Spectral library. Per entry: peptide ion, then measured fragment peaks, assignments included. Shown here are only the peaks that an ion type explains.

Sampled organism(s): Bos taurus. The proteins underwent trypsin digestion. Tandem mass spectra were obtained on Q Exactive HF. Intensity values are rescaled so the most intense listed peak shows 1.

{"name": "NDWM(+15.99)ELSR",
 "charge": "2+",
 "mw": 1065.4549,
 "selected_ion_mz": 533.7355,
 "MZ": [84.045,86.097,87.056,88.040,102.055,158.092,159.092,175.119,202.082,212.066,213.050,230.077,262.151,274.117,302.116,375.235,399.131,410.687,416.157,419.200,486.264,504.277,524.725,525.223,587.314,651.312,773.393,837.392,888.425],
 "I": [0.062,0.299,0.430,1.000,0.137,0.086,0.932,0.363,0.370,0.113,0.124,0.621,0.457,0.128,0.086,0.397,0.082,0.319,0.273,0.292,0.114,0.852,0.073,0.118,0.661,0.906,0.424,0.374,0.095],
 "assignment": ["imm. E-H2O","imm. L/I","a1","imm. D","imm. E","y1-NH3","imm. W","y1","a2","b2-H2O","b2-NH3","b2","y2","int DW-CO","int DW","y3","b3-NH3","y6-NH3 2+","b3","y6 2+","y4-H2O","y4","precursor-H2O 2+","precursor-NH3 2+","y5-CH4SO","y5","y6-CH4SO","y6","y7-CH4SO"]}
Posterior probability: 99%

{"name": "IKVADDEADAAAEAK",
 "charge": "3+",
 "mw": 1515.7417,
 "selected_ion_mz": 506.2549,
 "MZ": [115.087,129.102,130.086,143.082,143.118,147.113,159.078,171.113,183.077,187.072,200.140,201.087,201.124,217.081,218.150,242.186,245.076,258.109,272.124,329.183,343.163,347.193,387.151,418.231,431.139,489.267,560.302,642.346,657.318,675.332,746.371,771.387,842.434,957.449],
 "I": [0.137,1.000,0.147,0.216,0.513,0.467,0.214,0.320,0.090,0.346,0.150,0.182,0.113,0.118,0.668,0.194,0.143,0.174,0.170,0.136,0.116,0.214,0.112,0.687,0.139,0.903,0.697,0.185,0.129,0.717,0.295,0.388,0.104,0.191],
 "assignment": ["int AA-CO","y1-H2O","y1-NH3","int AA","int VA-CO","y1","int AD-CO","int VA","int EA-H2O","int AD","y2-H2O","int EA","y2-NH3","int DE-CO","y2","b2","int DE","int ADA","int AAE","y3-H2O","int AAAE","y3","int EADA","y4","int ADDE","y5","y6","b6","y7-H2O","y7","y8","b7","b8","b9"]}
Posterior probability: 99%

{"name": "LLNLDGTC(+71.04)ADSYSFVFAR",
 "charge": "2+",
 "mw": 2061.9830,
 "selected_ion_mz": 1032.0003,
 "MZ": [175.119,199.180,200.139,227.175,228.134,246.156,341.219,343.160,393.222,492.292,726.396,976.483,1091.519,1162.547,1336.599,1437.647,1494.661,1609.672,1722.769],
 "I": [0.318,0.470,0.176,0.397,0.509,0.221,1.000,0.189,0.488,0.267,0.253,0.548,0.422,0.422,0.580,0.219,0.710,0.588,0.247],
 "assignment": ["y1","a2","int LN-CO","b2","int LN","y2","b3","int NLD","y3","y4","y6","y8","y9","y10","y11","y12","y13","y14","y15"]}
Posterior probability: 99%

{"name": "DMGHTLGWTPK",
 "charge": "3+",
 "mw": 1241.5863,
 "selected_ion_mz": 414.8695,
 "MZ": [86.097,88.039,104.053,110.071,129.102,130.087,147.112,159.091,219.080,226.155,244.166,247.075,296.134,345.214,461.254,489.763,498.765,588.314,701.394,784.434,802.444],
 "I": [1.000,0.253,0.097,0.261,0.356,0.162,0.413,0.223,0.524,0.160,0.679,0.071,0.130,0.235,0.085,0.211,0.144,0.261,0.087,0.073,0.174],
 "assignment": ["imm. L/I","a1","imm. M","imm. H","y1-H2O","y1-NH3","y1","imm. W","a2","y2-H2O","y2","b2","int GHT","y3","y8-H2O 2+","y9-H2O 2+","y9 2+","y5","y6","y7-H2O","y7"]}
Posterior probability: 99%

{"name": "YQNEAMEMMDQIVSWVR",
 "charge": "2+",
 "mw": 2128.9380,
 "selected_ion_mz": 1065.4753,
 "MZ": [159.092,175.119,226.082,244.093,261.091,274.187,292.129,315.129,389.147,406.171,460.268,535.217,547.298,646.370,759.455,887.513,1002.541,1133.570,1264.613,1393.661,1524.708,1595.741,1724.781,1838.825],
 "I": [0.334,0.681,0.193,0.427,0.183,0.171,0.664,0.395,0.171,0.183,0.180,0.218,0.888,0.547,0.243,0.575,0.561,0.874,1.000,0.895,0.956,0.617,0.215,0.387],
 "assignment": ["imm. W","y1","int NE-H2O","int NE","int ME","y2","b2","int NEA","b3-NH3","b3","y3","b4","y4","y5","y6","y7","y8","y9","y10","y11","y12","y13","y14","y15"]}
Posterior probability: 99%